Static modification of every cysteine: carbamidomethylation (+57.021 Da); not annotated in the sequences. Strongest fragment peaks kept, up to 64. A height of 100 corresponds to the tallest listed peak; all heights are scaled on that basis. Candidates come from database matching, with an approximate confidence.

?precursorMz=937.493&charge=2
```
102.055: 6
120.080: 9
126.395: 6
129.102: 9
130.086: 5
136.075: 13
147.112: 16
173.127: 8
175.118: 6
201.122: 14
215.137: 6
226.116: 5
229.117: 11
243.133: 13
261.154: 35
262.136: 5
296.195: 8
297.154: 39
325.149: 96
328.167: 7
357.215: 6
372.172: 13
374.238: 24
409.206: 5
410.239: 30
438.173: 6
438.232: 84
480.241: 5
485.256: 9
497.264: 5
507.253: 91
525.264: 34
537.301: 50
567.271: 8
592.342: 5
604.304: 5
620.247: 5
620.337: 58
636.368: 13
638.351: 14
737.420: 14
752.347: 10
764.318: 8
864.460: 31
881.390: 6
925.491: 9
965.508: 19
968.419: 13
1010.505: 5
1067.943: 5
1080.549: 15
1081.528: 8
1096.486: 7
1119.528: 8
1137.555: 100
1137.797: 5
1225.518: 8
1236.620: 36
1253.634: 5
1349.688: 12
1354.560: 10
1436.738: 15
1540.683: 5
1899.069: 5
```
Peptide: [Gln->pyro-Glu]-QNVLSLVGDTPMVYLNK
Estimated confidence: confident, 99%
Modified residues: cyclisation to pyroglutamate on the N-terminus | Molecular formula: C84H136N20O26S | Calculated mass: 1872.9655 Da | Bond coverage: 12 of 16 | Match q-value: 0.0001 | From protein: Cysteine synthase (AXG93_1913s1090, A0A176WIG9) | Protein's organism: Marchantia polymorpha
Peak annotations:
- 1137.555: y10
- 325.149: b3
- 507.253: b5-H2O
- 438.232: b4
- 620.337: b6-H2O
- 537.301: y4
- 297.154: a3
- 1236.620: y11
- 261.154: y2
- 525.264: b5
- 864.460: y7
- 410.239: a4
- 374.238: y3
- 965.508: y8
- 147.112: y1
- 1436.738: y13
- 201.122: LS internal
- 737.420: b7
- 638.351: b6
- 636.368: y5
- 136.075: imm Y
- 129.102: y1-H2O
- 173.127: LS-CO internal
- 328.167: PMV internal
- 357.215: y3-NH3
- 1010.505: b10
- 130.086: y1-NH3

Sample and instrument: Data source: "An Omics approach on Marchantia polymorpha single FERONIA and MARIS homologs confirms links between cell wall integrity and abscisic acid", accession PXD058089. Sample: Marchantia polymorpha. Recorded for this sample: run type: fraction series; material: thallus with rhizoids; pooled conditions: Tak-1, Tak-2, Mpfer-1, Mpmri-1; extract: strong cation exchange fractionation; fraction: SCX fraction 7. The digest was prepared with trypsin. Setup: Q Exactive Plus, HCD.